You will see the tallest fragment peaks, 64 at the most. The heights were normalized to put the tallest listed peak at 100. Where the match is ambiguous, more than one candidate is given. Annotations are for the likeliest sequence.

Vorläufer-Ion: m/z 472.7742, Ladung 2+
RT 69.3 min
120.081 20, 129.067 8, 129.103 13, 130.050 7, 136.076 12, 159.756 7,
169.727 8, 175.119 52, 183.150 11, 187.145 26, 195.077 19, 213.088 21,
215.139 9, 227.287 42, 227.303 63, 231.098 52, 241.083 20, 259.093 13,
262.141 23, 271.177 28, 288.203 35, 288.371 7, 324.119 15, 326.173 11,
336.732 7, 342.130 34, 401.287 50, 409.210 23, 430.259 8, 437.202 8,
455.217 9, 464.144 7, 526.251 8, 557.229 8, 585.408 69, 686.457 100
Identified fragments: 175.119 is y1 +R, 288.203 is y2 +L, 401.287 is y3 +L, 585.408 is y5 +LA, 686.457 is y6 +T, 259.093 is b2 +EE, 271.177 is y2-NH3, 241.083 is b2-H2O, 342.130 is b3-H2O, 455.217 is b4-H2O, 526.251 is b5-H2O, 231.098 is a2, 187.145 is TL-CO internal, 215.139 is TL internal
Match: EETLALLR
Confidence: confident
Mods: none | Chemical formula: C41H73N11O14 | Precursor mass error: +0.0 ppm | Observed mass: 943.534 Da | Residues the ladder does not order: L4-A5

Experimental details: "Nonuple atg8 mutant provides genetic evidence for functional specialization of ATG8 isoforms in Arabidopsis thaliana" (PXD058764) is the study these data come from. Species: Arabidopsis thaliana. Sample details: strain: Col-0; material: seedlings, 7-day-old; extract: streptavidin pull-down of biotinylated proteins, on-bead trypsin digest. The protease used was trypsin. Acquisition: HCD on Orbitrap Exploris 480.